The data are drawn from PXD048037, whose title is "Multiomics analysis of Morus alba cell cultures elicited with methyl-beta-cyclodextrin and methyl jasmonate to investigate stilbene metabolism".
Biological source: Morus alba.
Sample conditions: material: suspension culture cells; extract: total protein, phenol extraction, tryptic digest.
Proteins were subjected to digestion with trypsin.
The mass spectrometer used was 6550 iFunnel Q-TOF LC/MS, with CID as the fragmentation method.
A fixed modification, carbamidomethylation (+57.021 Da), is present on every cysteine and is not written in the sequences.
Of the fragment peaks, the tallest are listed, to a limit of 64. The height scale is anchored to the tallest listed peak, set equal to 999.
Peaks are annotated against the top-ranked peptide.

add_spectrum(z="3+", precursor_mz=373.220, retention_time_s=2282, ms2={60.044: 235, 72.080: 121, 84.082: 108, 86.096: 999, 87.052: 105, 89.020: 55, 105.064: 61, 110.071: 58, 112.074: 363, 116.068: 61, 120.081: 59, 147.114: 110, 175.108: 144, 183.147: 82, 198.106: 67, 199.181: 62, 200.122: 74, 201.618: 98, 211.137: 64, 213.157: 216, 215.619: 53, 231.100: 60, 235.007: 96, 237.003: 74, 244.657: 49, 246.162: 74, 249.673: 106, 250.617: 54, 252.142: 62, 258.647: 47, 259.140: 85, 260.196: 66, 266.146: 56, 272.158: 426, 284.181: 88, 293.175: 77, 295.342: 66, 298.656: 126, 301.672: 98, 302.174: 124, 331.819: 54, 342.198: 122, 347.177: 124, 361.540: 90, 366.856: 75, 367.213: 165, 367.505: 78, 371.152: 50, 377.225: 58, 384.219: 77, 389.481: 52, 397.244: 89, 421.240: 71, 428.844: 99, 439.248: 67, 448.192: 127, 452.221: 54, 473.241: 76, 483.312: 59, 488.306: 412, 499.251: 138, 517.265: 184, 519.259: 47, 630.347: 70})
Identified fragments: y1 (147.114), y2 (260.196), y4 (488.306), y4++ (244.657), b4++ (215.619), b5 (517.265), b5++ (259.140), b6 (630.347), b5-H2O (499.251), b5-NH3++ (250.617), p-H2O+++ (367.213), S immonium (60.044), K-NH3 immonium (84.082), L/I immonium (86.096)
Leading candidate: KTAESIDILK
Certainty: high, 90%
Calculated mass: 1116.6390 Da
Share of listed intensity explained: 37%
Order taken from the database: K1-E4, D7-I8